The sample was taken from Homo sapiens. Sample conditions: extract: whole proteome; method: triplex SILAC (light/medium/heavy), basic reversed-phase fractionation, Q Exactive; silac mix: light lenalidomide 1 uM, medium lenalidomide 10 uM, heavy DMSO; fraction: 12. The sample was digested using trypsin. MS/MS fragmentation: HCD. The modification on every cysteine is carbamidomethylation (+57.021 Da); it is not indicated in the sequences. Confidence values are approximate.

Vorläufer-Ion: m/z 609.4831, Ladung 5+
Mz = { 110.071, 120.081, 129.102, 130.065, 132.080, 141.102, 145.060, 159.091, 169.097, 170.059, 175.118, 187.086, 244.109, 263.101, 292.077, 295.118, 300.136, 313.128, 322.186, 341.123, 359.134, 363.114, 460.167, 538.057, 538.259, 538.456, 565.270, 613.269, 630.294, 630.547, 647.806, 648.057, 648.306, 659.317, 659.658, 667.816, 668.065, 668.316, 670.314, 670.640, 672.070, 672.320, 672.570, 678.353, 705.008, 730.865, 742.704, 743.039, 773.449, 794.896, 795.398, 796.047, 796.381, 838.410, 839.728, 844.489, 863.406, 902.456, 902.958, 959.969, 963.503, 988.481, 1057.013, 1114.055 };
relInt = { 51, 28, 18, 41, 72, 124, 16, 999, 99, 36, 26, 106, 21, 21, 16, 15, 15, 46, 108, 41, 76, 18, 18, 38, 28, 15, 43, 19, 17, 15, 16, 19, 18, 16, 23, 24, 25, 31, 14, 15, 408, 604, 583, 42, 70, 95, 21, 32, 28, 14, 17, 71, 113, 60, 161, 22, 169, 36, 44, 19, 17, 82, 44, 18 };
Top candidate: DGWPAMCIHGDKSQPERDWVLNEFR
Estimated probability: 0.99
Next best: none
Mods: only the fixed ones
Formula: C133H195N39O40S2
Theoretical neutral mass: 3042.3865 Da
Precursor mass error: -2.4 ppm
Bond coverage: 17 of 24
From protein: Probable ATP-dependent RNA helicase DDX17 (DDX17, Q92841)
Neutral mass: 3042.379 Da
Assignments:
H immonium: 110.071
F immonium: 120.081
internal PA-CO: 141.102
a2: 145.060
W immonium: 159.091
internal PA: 169.097
y1: 175.118
internal GW: 244.109
internal MC: 292.077
internal PAM: 300.136
y2: 322.186
b3-H2O: 341.123
b3: 359.134
internal AMC: 363.114
internal PAMC: 460.167
y4: 565.270
y16^3+: 659.317
y5: 678.353
y17^3+: 705.008
y11^2+: 730.865
y18^3+: 742.704
y18^3+ iso1: 743.039
y12^2+: 794.896
y12^2+ iso1: 795.398
y19^3+: 796.047
y19^3+ iso1: 796.381
y13^2+: 838.410
y20^3+: 839.728
y21^3+: 863.406
y14^2+: 902.456
y14^2+ iso1: 902.958
y15^2+: 959.969
y7: 963.503
y16^2+: 988.481
y17^2+: 1057.013